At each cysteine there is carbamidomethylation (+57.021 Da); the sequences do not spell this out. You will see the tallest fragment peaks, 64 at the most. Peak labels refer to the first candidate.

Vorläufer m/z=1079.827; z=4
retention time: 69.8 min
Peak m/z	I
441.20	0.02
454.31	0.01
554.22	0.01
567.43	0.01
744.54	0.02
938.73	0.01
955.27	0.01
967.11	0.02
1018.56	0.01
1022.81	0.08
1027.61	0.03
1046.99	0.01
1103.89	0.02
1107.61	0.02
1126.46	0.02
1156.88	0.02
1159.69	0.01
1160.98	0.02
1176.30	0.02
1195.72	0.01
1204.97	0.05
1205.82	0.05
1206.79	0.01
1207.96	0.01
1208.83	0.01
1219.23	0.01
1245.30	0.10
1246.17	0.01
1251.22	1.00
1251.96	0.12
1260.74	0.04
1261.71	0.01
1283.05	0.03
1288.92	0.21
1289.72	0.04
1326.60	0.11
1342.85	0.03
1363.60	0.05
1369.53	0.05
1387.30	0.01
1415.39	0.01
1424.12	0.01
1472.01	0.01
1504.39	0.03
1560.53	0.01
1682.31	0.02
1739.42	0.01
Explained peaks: no assignments
Proposed sequence: IVQILPWEQNEQVKNFVASHIANILNSEELDIQDLKK
Certainty: 0.60
Not ruled out: -

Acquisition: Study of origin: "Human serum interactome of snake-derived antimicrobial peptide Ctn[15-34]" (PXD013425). Source organism: Homo sapiens. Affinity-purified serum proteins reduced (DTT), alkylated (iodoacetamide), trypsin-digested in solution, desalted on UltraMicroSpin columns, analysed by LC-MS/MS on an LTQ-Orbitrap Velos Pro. The digestion used trypsin. MS instrument: LTQ Orbitrap Velos | fragmentation: CID. Fragment masses are of low resolution, good to about 0.5 m/z.